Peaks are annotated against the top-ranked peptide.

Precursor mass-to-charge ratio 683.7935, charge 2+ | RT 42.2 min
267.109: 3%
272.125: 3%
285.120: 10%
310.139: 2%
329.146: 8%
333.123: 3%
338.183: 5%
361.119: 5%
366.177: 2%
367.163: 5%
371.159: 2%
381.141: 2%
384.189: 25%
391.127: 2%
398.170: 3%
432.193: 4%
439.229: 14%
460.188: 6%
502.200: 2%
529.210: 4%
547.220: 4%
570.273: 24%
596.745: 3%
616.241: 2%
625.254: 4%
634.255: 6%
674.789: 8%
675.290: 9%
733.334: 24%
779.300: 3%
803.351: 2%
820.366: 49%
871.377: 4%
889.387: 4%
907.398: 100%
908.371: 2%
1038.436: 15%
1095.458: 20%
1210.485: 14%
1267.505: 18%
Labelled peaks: {"338.183": "y(2)+ +YR", "439.229": "y(3)+ +T", "570.273": "y(4)+ +M", "733.334": "y(5)+ +Y", "820.366": "y(6)+ +S", "907.398": "y(7)+ +S", "1038.436": "y(8)+ +M", "1095.458": "y(9)+ +G", "1210.485": "y(10)+ +D", "1267.505": "y(11)+ +G", "272.125": "b(3)+ +VGD", "329.146": "b(4)+ +G", "460.188": "b(5)+ +M", "547.220": "b(6)+ +S", "634.255": "b(7)+ +S", "803.351": "y(6)-NH3+", "889.387": "y(7)-H2O+", "596.745": "y(10)-H2O++", "625.254": "y(11)-H2O++", "529.210": "b(6)-H2O+", "616.241": "b(7)-H2O+", "779.300": "b(8)-H2O+", "432.193": "a(5)+", "674.789": "prec-H2O++", "675.290": "prec-NH3++", "361.119": "int. GDGM", "391.127": "int. DGMS"}
Best hit: VGDGMSSYMTYR
Probability correct: 99%
Other candidates: n/a
PTMs: none | Formula: C57H87N15O20S2 | Theoretical neutral mass: 1365.5693 Da | Error: +2.3 ppm | Matched intensity: 85% | Order not fixed by the main ion series: Y11-R12

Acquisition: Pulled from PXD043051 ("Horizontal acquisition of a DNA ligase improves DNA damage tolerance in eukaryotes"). The sample originates from Adineta vaga. The sample: material: whole animal soluble protein extract. The enzyme used for digestion was trypsin. These spectra were measured on timsTOF Pro.